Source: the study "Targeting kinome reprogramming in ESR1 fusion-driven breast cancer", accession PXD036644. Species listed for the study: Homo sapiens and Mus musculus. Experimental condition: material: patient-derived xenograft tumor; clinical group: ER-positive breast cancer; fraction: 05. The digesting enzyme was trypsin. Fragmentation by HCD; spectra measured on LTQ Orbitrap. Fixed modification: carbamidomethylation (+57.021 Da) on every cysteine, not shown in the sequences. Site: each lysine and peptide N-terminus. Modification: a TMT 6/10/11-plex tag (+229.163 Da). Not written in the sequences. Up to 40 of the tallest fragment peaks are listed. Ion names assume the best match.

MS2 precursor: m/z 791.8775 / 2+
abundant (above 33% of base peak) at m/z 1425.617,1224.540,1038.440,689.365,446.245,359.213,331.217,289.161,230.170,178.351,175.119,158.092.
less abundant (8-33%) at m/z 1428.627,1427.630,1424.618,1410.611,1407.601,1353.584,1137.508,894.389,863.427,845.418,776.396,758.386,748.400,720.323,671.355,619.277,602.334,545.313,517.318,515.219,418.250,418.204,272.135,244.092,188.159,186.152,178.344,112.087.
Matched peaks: y1 +R at 175.119; y3 +GG at 289.161; y4 +E at 418.204; y6 +SN at 619.277; y7 +T at 720.323; y9 +SS at 894.389; y11 +GS at 1038.440; y12 +V at 1137.508; y13 +S at 1224.540; b1 +E at 359.213; b2 +S at 446.245; b3 +V at 545.313; b4 +G at 602.334; b5 +S at 689.365; b6 +S at 776.396; b7 +S at 863.427; y1-17 at 158.092; y3-17 at 272.135; y5-17 at 515.219; b5-18 at 671.355; b6-18 at 758.386; b7-18 at 845.418; a1 at 331.217; a2 at 418.250; a3 at 517.318; a6 at 748.400; internal-NE at 244.092; immonium R-17 at 112.087; cleaved tag at 230.170
Interpretation: ESVGSSSTSNEGGR
Certainty: 99%
Other possibilities: none close
Chemical formula: C58[13C]4H104N19[15N]O28
Calculated monoisotopic mass: 1581.7433 Da
Error: -1.8 ppm
Intensity explained: 78%
Bond coverage: 11 of 13
From protein: OTU domain-containing protein 7B (OTUD7B, Q6GQQ9)
Position in protein: 470-483
Species: Homo sapiens
Measured neutral mass: 1581.740 Da